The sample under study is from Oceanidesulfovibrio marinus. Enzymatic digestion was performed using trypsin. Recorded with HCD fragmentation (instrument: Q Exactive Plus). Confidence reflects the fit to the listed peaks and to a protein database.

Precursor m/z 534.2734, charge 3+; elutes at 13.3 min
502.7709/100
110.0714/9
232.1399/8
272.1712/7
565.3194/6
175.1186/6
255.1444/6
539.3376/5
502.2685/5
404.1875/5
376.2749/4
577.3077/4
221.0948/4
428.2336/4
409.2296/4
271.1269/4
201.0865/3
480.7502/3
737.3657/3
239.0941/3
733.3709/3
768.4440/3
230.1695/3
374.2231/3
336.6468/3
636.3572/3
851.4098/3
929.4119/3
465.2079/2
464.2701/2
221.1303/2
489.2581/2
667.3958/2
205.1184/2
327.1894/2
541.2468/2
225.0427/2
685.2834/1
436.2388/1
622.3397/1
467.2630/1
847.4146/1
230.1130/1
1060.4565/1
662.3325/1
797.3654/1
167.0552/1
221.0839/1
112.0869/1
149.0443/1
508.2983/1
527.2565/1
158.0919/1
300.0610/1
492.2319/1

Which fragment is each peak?
110.0714 [immonium H] | 112.0869 [immonium R-NH3] | 158.0919 [y1-NH3] | 175.1186 [y1] | 205.1184 [y3²⁺] | 230.1695 [whole tag] | 255.1444 [y2-NH3] | 272.1712 [y2] | 409.2296 [y3] | 464.2701 [b2] | 508.2983 [y4] | 565.3194 [y5] | 622.3397 [b4] | 636.3572 [y6] | 733.3709 [y7-NH3] | 737.3657 [b5] | 847.4146 [y8-NH3] | 851.4098 [b6]

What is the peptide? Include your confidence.
[TMT6plex]-SFASDNNAGVHPR
Probability: 99%